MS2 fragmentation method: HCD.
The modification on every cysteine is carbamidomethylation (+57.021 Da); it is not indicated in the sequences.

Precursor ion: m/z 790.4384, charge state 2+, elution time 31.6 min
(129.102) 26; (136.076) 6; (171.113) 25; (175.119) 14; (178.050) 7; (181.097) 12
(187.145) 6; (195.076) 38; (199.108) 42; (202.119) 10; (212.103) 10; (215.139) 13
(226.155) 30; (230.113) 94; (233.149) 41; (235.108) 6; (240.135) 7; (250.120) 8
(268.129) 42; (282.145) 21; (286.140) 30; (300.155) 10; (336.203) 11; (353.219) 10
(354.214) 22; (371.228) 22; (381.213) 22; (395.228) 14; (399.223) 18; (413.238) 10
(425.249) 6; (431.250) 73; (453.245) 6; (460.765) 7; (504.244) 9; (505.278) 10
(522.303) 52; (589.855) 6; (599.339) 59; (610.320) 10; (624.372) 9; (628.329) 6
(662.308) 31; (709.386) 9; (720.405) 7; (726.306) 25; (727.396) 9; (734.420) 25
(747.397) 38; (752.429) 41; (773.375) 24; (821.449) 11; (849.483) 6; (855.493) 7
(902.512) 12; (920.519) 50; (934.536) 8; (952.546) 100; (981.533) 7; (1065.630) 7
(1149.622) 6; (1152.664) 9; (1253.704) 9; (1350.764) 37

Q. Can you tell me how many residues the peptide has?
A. A total of 15 residues.

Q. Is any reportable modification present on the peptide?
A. Nope.

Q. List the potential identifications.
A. TQPTSLPKQPAPTTI
Certainty: 0.99
Runners-up: n/a

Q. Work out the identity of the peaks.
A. 202.119 a2 | 212.103 b2-H2O | 215.139 y2-H2O | 230.113 b2 | 233.149 y2 | 268.129 internal-PTS-H2O | 282.145 internal-PTT-H2O | 286.140 internal-PTS | 300.155 internal-PTT | 354.214 internal-PKQ | 399.223 internal-PTSL | 413.238 y4-H2O | 425.249 internal-KQPA | 431.250 y4 | 522.303 internal-PKQPA | 599.339 y6 | 610.320 b6-H2O | 624.372 internal-PTSLPK | 628.329 b6 | 709.386 y7-H2O | 727.396 y7 | 855.493 y8 | 934.536 y9-H2O | 952.546 y9 | 981.533 b9 | 1065.630 y10 | 1149.622 b11 | 1152.664 y11 | 1253.704 y12 | 1350.764 y13